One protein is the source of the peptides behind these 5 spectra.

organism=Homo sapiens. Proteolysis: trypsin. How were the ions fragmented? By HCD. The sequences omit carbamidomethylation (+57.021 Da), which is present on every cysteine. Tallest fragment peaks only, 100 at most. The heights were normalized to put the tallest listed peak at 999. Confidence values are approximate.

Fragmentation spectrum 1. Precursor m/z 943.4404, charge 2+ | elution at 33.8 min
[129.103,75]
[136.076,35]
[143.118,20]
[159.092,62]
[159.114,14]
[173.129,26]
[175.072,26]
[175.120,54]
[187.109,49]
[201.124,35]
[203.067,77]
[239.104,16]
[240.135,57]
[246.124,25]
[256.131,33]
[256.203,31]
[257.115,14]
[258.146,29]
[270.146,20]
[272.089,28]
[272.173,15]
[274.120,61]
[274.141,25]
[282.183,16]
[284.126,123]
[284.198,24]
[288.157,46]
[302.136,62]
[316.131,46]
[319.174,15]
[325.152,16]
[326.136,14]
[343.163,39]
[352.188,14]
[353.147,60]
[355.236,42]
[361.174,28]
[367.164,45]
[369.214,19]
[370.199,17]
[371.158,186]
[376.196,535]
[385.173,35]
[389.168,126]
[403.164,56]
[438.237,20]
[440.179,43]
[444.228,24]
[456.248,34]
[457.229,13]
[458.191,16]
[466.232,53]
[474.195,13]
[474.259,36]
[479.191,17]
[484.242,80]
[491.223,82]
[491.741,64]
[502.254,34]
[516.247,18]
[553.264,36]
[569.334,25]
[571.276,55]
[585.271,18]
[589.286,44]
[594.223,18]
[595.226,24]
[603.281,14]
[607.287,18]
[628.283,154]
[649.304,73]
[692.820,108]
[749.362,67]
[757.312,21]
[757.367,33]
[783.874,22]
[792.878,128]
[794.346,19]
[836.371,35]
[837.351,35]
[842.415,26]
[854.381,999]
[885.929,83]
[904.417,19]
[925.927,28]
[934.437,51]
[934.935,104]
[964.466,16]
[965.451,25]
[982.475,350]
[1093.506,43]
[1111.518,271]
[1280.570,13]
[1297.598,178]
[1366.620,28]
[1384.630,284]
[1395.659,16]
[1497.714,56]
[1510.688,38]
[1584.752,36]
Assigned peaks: 175.120: y1, 319.174: y3, 376.196: y4, 491.223: y5, 628.283: y6, 854.381: y8, 982.475: y9, 491.741: y9^2, 1111.518: y10, 1297.598: y11, 649.304: y11^2, 1384.630: y12, 692.820: y12^2, 1497.714: y13, 749.362: y13^2, 1584.752: y14, 792.878: y14^2, 842.415: y15^2, 885.929: y16^2, 203.067: b2, 302.136: b3, 389.168: b4, 502.254: b5, 589.286: b6, 904.417: b8, 1395.659: b12, 1510.688: b13, 474.195: y5-17, 836.371: y8-18, 837.351: y8-17, 964.466: y9-18, 965.451: y9-17, 1093.506: y10-18, 1280.570: y11-17, 1366.620: y12-18, 783.874: y14-18^2, 284.126: b3-18, 371.158: b4-18, 484.242: b5-18, 571.276: b6-18, 175.072: a2, 274.141: a3, 361.174: a4, 474.259: a5, 934.437: p-18^2, 934.935: p-17^2, 159.114: internal-SV-28, 173.129: internal-SL-28, 187.109: internal-SV, 201.124: internal-SL, 240.135: internal-EK-18, 246.124: internal-SW-28, 258.146: internal-EK, 270.146: internal-SLS-18, 274.120: internal-SW, 288.157: internal-SLS, 316.131: internal-WE, 403.164: internal-SWE, 444.228: internal-WEK, 479.191: internal-PEHD, 516.247: internal-LSWE, 159.092: immonium W
Ranking:
- N[Deamidated]SVSLSWEKPEHDGGSR	99%

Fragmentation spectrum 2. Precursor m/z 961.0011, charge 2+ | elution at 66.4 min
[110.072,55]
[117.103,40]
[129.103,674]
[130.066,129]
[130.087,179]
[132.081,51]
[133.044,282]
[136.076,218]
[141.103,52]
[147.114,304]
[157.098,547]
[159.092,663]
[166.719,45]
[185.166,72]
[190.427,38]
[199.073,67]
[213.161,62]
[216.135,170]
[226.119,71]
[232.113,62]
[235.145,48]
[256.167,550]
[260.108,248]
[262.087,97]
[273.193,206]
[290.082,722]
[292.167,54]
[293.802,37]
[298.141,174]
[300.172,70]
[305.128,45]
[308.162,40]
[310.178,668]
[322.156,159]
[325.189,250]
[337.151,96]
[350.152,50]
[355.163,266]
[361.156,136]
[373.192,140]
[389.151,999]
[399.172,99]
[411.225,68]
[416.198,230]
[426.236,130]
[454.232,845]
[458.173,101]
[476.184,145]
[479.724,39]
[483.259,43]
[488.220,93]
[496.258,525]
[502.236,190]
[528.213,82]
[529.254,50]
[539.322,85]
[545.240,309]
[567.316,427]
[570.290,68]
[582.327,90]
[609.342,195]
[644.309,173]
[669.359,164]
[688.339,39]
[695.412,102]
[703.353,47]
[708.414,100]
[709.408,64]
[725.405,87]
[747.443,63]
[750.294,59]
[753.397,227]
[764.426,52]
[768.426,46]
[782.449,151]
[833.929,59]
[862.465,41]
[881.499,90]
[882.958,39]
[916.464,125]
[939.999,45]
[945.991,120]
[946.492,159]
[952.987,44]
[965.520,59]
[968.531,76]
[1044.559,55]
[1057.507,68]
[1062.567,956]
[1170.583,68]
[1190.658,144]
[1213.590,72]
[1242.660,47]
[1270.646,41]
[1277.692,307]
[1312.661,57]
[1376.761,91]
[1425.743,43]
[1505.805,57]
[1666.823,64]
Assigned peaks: 147.114: y1, 310.178: y2, 496.258: y3, 609.342: y4, 708.414: y5, 965.520: y8, 483.259: y8^2, 1062.567: y9, 1190.658: y10, 1277.692: y11, 1376.761: y12, 1505.805: y13, 882.958: y15^2, 157.098: b1, 256.167: b2, 416.198: b3, 545.240: b4, 644.309: b5, 1213.590: b11, 1312.661: b12, 1425.743: b13, 130.087: y1-17, 292.167: y2-18, 1044.559: y9-18, 129.103: a1, 185.166: internal-VI-28, 213.161: internal-VI, 216.135: internal-SK, 226.119: internal-PGA, 232.113: internal-VC-28, 260.108: internal-VC, 262.087: internal-CE-28, 290.082: internal-CE, 300.172: internal-IW, 322.156: internal-WY-28, 350.152: internal-WY, 355.163: internal-PGAE, 389.151: internal-VCE, 454.232: internal-PGAEV, 476.184: internal-CEVS, 488.220: internal-VCEV, 567.316: internal-PGAEVI, 133.044: immonium C(cam), 136.076: immonium Y, 159.092: immonium W
Ranking:
- [Carbamyl]-LVCEVSKPGAEVIWYK	99%

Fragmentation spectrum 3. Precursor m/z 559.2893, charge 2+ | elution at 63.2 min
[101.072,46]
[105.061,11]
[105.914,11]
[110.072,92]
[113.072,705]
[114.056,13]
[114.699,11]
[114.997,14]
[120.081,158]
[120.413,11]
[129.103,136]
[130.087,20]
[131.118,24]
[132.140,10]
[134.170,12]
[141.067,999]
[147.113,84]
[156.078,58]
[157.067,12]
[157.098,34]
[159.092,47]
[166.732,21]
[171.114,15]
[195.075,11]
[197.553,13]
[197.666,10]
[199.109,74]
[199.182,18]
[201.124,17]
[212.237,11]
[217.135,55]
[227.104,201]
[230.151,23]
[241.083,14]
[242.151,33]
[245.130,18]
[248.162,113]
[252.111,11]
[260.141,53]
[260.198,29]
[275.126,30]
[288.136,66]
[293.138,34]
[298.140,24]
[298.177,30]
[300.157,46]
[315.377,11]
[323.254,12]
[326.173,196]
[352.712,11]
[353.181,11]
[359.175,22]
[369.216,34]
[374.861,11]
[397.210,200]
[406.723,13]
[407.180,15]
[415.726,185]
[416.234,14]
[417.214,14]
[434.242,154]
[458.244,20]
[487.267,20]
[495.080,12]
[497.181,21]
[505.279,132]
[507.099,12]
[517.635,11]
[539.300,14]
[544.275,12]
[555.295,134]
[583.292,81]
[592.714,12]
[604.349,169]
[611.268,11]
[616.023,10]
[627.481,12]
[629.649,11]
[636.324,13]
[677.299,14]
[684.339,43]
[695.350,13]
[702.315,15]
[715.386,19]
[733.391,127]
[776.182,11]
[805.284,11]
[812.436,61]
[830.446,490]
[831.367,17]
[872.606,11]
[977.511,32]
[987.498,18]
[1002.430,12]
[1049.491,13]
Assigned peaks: 147.113: y1, 248.162: y2, 434.242: y3, 505.279: y4, 604.349: y5, 733.391: y6, 830.446: y7, 415.726: y7^2, 977.511: y8, 141.067: b1, 288.136: b2, 684.339: b6, 129.103: y1-18, 130.087: y1-17, 230.151: y2-18, 416.234: y3-18, 417.214: y3-17, 487.267: y4-18, 715.386: y6-18, 812.436: y7-18, 406.723: y7-18^2, 113.072: a1, 260.141: a2, 171.114: internal-VA, 199.109: internal-PE-28, 217.135: internal-FP-28, 227.104: internal-PE, 245.130: internal-FP, 300.157: internal-EVA, 326.173: internal-PEV, 359.175: internal-AWT, 397.210: internal-PEVA, 458.244: internal-VAWT, 583.292: internal-PEVAW, 120.081: immonium F, 159.092: immonium W
Ranking:
- [Carbamyl]-PFPEVAWTK	99%

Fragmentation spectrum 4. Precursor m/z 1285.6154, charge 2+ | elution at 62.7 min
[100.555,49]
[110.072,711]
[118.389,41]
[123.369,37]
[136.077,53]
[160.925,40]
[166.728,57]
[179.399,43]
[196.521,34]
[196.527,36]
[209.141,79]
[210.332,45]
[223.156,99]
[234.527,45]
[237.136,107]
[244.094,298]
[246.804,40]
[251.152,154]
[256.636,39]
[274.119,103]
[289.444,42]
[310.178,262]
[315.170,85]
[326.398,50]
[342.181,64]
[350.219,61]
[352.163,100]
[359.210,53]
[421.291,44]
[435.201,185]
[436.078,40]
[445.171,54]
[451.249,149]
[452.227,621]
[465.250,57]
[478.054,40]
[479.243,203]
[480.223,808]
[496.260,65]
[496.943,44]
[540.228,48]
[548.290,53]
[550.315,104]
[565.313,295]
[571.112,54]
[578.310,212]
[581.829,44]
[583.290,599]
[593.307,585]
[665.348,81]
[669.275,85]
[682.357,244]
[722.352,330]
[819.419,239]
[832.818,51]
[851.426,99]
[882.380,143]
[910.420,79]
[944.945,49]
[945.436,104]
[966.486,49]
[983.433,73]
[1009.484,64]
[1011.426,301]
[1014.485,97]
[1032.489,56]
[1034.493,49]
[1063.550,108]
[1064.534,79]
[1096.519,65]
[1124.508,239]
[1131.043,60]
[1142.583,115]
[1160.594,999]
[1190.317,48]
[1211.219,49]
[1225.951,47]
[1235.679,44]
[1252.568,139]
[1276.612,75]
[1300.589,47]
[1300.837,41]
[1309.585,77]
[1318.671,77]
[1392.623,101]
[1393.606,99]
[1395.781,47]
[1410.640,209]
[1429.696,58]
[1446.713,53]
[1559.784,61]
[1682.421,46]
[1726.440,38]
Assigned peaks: 310.178: y2, 496.260: y3, 583.290: y4, 682.357: y5, 819.419: y6, 966.486: y7, 1063.550: y8, 1160.594: y9, 1318.671: y11, 1446.713: y12, 244.094: b3, 480.223: b5, 593.307: b6, 722.352: b7, 882.380: b8, 1011.426: b9, 1124.508: b10, 1252.568: b11, 1309.585: b12, 1410.640: b13, 944.945: b17^2, 1131.043: b20^2, 1142.583: y9-18, 1429.696: y12-17, 1392.623: b13-18, 1393.606: b13-17, 452.227: a5, 565.313: a6, 983.433: a9, 1096.519: a10, 1276.612: p-18^2, 209.141: internal-VH-28, 223.156: internal-HL-28, 237.136: internal-VH, 251.152: internal-HL, 274.119: internal-SW, 342.181: internal-PPF, 350.219: internal-VHL, 352.163: internal-DVH, 465.250: internal-DVHL, 479.243: internal-PPFH, 540.228: internal-HLEC, 578.310: internal-PPFHV, 665.348: internal-PPFHVS, 110.072: immonium H, 136.077: immonium Y
Ranking:
- GADVHLECELQGTPPFHVSWYK	99%

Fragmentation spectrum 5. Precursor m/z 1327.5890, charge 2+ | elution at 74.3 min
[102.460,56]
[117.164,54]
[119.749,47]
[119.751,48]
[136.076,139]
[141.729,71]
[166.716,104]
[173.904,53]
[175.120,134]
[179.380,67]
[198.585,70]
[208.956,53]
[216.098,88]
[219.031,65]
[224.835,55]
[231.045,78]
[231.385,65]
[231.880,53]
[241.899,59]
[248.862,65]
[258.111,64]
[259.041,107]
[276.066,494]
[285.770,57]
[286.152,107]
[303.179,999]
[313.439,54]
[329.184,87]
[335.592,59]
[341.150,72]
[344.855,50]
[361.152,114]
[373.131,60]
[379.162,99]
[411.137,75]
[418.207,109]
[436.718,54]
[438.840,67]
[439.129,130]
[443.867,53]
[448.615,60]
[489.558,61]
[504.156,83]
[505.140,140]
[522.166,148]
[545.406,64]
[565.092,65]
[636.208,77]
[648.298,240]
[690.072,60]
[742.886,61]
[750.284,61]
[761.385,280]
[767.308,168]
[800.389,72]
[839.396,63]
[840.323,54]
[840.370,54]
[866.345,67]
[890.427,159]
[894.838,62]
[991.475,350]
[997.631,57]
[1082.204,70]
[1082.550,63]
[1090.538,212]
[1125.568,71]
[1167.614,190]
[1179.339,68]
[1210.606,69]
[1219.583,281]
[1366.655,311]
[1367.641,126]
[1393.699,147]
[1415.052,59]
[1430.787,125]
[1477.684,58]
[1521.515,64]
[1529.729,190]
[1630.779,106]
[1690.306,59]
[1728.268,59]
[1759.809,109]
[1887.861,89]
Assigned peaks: 175.120: y1, 303.179: y2, 418.207: y3, 648.298: y5, 761.385: y6, 890.427: y7, 991.475: y8, 1090.538: y9, 1219.583: y10, 1366.655: y11, 1529.729: y12, 1630.779: y13, 1759.809: y14, 1887.861: y15, 276.066: b2, 439.129: b3, 767.308: b6, 286.152: y2-17, 259.041: b2-17, 522.166: b4-18, 636.208: b5-18, 750.284: b6-17, 411.137: a3, 216.098: internal-TN, 258.111: internal-QE, 329.184: internal-TNI, 361.152: internal-YTN-18, 379.162: internal-YTN, 136.076: immonium Y
Ranking:
- CN[Deamidated]YTNIQETYFEVTELTEDQR	99%

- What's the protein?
  Titin (TTN, Q8WZ42).